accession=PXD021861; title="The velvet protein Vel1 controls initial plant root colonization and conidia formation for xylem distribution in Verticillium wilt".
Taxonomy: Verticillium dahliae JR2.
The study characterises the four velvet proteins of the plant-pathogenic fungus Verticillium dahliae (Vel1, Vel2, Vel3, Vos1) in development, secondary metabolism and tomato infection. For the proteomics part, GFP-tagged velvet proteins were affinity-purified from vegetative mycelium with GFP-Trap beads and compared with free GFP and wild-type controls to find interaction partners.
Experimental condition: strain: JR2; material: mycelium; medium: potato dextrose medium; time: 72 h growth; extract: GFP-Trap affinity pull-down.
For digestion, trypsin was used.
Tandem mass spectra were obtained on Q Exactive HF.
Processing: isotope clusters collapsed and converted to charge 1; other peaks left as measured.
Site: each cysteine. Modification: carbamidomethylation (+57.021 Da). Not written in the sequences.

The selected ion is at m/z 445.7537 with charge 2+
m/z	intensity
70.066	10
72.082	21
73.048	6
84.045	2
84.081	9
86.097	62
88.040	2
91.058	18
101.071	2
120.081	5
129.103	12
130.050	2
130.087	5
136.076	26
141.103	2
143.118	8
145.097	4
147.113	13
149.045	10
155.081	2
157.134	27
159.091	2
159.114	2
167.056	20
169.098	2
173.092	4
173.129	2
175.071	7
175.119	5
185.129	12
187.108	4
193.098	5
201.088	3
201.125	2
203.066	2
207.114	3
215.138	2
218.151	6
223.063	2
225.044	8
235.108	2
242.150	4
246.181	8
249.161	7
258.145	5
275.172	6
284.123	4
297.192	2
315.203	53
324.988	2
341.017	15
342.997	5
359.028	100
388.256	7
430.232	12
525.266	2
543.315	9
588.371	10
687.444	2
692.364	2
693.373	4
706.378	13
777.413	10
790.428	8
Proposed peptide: LAYIDPAK (prob. 99%)
Mods: none
Monoisotopic mass: 889.4909 Da
Matched intensity: 47%
Bonds covered: 7 of 7
Protein match: STI1 domain-containing protein (BJF96_g9530, A0A2J8DBF0)
Position in protein: 384-391
Protein's organism: Verticillium dahliae
Observed mass: 889.493 Da
Ion assignments:
mz,ion
147.11,y1
218.15,y2
315.20,y3
430.23,y4
543.32,y5
706.38,y6
777.41,y7
185.13,b2
129.10,y1-18
130.09,y1-17
201.13,y2-17
297.19,y3-18
157.13,a2
141.10,internal PA-28
169.10,internal PA
207.11,internal AY-28
235.11,internal AY
284.12,internal DPA
70.07,Imm-P
84.08,Imm-K-17
86.10,Imm-L/I
88.04,Imm-D
136.08,Imm-Y